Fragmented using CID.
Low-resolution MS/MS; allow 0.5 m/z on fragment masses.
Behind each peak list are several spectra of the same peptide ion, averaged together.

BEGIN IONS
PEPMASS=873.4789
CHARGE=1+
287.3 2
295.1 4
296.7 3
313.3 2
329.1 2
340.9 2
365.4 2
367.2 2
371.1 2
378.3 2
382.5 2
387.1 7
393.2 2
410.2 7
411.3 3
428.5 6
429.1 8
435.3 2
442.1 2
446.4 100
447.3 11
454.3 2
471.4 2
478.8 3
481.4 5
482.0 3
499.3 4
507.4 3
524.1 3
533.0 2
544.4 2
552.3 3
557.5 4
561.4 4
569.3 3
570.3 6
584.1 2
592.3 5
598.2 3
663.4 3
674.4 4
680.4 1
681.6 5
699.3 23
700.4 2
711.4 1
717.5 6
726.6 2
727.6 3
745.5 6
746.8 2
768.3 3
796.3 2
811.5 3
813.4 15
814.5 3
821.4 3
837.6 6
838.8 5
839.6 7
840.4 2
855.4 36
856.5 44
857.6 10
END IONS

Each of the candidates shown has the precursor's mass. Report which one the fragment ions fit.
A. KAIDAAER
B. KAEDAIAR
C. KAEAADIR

KAIDAAER (A). Matches among the b and y ions: 9 for A, 4 for B and 5 for C.

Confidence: firm
Peak labels: 446.4 -> y4, 447.3 -> y4 iso1, 699.3 -> b7, 700.4 -> b7 iso1, 855.4 -> parent-H2O, 856.5 -> parent-NH3